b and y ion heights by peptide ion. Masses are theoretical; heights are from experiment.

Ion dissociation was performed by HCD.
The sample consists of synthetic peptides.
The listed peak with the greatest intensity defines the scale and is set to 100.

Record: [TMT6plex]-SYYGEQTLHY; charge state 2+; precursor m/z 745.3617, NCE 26
317.202	4	b1+
319.140	87	y2+
432.224	9	y3+
480.266	6	b2+
533.272	5	y4+
643.329	13	b3+
654.825	70	b9++
661.330	4	y5+
700.350	10	b4+
829.393	27	b5+
847.394	3	y7+
957.452	28	b6+
1010.458	2	y8+
1058.499	65	b7+
1171.583	100	b8+
1173.521	2	y9+

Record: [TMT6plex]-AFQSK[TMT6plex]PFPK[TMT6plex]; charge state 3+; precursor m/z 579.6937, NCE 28
301.207	12	b1+
359.228	1	y4++
376.276	5	y1+
448.276	4	b2+
473.328	30	y2+
510.816	100	b5++
537.857	6	y5++
559.342	4	b6++
581.373	8	y6++
620.397	2	y3+
632.876	24	b7++
645.403	5	y7++
663.366	1	b4+
717.450	22	y4+
718.937	12	y8++

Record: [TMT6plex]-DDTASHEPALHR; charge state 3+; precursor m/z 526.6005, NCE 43
175.119	37	y1+
312.178	12	y2+
345.197	9	b1+
425.262	6	y3+
428.704	6	b6++
430.230	2	y7++
460.224	37	b2+
493.225	7	b7++
496.299	12	y4+
541.751	3	b8++
561.272	29	b3+
593.352	100	y5+
632.309	41	b4+
702.341	11	b11++
719.341	73	b5+
722.394	13	y6+
859.453	3	y7+

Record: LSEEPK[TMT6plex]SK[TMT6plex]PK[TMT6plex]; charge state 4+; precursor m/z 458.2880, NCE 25
201.123	12	b2+
237.168	2	y2++
330.166	2	b3+
376.276	4	y1+
415.797	2	y3++
425.630	3	y5+++
453.275	6	b8+++
457.981	94	y6+++
473.328	22	y2+
500.995	23	y7+++
544.010	79	y8+++
573.020	100	y9+++

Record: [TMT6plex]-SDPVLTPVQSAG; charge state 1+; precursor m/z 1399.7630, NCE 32
317.202	5	b1+
362.167	4	y4+
432.229	100	b2+
529.282	8	b3+
558.288	13	y6+
628.350	48	b4+
659.336	6	y7+
741.434	76	b5+
842.482	84	b6+
939.535	4	b7+
968.541	5	y10+
1038.603	16	b8+
1166.662	13	b9+
1253.694	7	b10+
1324.731	4	b11+

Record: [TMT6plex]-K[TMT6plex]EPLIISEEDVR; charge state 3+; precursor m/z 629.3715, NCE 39
175.119	16	y1+
274.187	100	y2+
294.218	4	b1++
358.739	21	b2++
389.214	3	y3+
407.265	10	b3++
463.807	40	b4++
518.257	3	y4+
520.349	35	b5++
576.891	14	b6++
587.428	3	b1+
620.407	6	b7++
647.299	1	y5+
684.929	4	b8++
716.471	3	b2+
734.332	6	y6+
749.450	3	b9++
806.964	16	b10++
847.416	6	y7+
926.608	3	b4+
960.500	3	y8+
1039.692	2	b5+
1170.636	4	y10+

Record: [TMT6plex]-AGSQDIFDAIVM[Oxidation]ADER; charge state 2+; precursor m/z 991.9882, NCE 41
175.119	34	y1+
301.207	17	b1+
304.162	100	y2+
358.229	10	b2+
419.188	4	y3+
445.261	10	b3+
490.226	6	y4+
573.319	7	b4+
688.346	73	b5+
801.430	19	b6+
948.499	6	b7+
1063.526	31	b8+
1134.563	17	b9+
1247.647	5	b10+